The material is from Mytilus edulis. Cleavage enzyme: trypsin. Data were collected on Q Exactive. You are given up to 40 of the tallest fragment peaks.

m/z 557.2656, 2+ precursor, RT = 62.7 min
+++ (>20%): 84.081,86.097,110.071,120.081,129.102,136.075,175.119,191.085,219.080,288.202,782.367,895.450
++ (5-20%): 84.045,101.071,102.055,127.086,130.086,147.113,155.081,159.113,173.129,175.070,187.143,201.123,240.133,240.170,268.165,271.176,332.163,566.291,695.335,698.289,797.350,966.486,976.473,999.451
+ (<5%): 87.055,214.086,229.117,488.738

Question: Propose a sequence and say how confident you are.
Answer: M[Oxidation]ALSEYDIR [secure]

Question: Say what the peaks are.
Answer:
175.119	y1
288.202	y2
566.291	y4
695.335	y5
782.367	y6
895.450	y7
966.486	y8
219.080	b2
332.163	b3
271.176	y2-NH3
155.081	b2-CH4SO
268.165	b3-CH4SO
191.085	a2
173.129	int(LS-CO)
201.123	int(LS)
229.117	int(DI)
84.045	imm(E-H2O)
86.097	imm(L/I)
102.055	imm(E)
136.075	imm(Y)

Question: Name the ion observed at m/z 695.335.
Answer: The peak at m/z 695.335 comes from y5, that is, the last 5 residues (EYDIR), charge 1+.